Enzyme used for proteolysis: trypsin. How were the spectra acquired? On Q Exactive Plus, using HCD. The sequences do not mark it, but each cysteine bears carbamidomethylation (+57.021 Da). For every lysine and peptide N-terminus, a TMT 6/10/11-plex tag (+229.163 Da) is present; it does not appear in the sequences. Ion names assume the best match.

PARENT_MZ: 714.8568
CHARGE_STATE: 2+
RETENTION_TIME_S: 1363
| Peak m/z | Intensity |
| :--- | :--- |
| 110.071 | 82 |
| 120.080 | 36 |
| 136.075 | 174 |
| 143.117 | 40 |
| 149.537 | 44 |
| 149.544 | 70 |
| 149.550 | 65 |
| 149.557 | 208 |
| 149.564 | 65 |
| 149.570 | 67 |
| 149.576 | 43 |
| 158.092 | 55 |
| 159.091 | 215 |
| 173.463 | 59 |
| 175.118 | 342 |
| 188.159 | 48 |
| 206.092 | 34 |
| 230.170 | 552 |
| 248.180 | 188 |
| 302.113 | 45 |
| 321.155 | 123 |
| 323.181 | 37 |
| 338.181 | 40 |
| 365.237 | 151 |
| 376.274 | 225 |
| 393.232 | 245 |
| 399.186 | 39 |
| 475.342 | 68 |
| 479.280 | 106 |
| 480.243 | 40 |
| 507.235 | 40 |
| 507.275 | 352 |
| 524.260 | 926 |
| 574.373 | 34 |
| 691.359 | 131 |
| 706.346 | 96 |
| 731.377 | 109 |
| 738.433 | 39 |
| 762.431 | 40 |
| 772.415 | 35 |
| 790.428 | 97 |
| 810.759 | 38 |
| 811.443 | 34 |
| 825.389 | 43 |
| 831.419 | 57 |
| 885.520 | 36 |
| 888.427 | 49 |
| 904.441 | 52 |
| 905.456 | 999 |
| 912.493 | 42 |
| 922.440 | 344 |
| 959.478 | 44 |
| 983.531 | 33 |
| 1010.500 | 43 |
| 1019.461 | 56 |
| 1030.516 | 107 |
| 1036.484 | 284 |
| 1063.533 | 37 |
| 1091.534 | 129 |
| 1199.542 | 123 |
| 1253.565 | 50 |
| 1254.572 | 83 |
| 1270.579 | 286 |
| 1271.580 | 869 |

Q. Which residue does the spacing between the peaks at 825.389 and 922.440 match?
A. That is a gap of 97.051, so it matches proline (P) (residue mass 97.053).

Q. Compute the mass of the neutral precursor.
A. The m/z less the proton mass (1.00728), all multiplied by 2, is 1427.699 Da.

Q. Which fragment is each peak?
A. 175.12 y(1)+ +R, 338.18 y(2)+ +Y, 524.26 y(3)+ +W, 825.39 y(6)+ +SVD, 922.44 y(7)+ +P, 1036.48 y(8)+ +N, 393.23 b(1)+ +Y, 507.28 b(2)+ +N, 691.36 b(4)+ +PS, 790.43 b(5)+ +V, 905.46 b(6)+ +D, 1091.53 b(7)+ +W, 158.09 y(1)-NH3+, 321.16 y(2)-NH3+, 507.24 y(3)-NH3+, 1019.46 y(8)-NH3+, 772.42 b(5)-H2O+, 888.43 b(6)-NH3+, 365.24 a(1)+, 479.28 a(2)+, 762.43 a(5)+, 1063.53 a(7)+, 706.35 prec-NH3++, 302.11 int. DW, 399.19 int. PSVD, 136.08 Imm-Y, 159.09 Imm-W, 230.17 cleaved tag

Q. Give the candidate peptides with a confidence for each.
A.
1. YNPSVDWYR (0.99)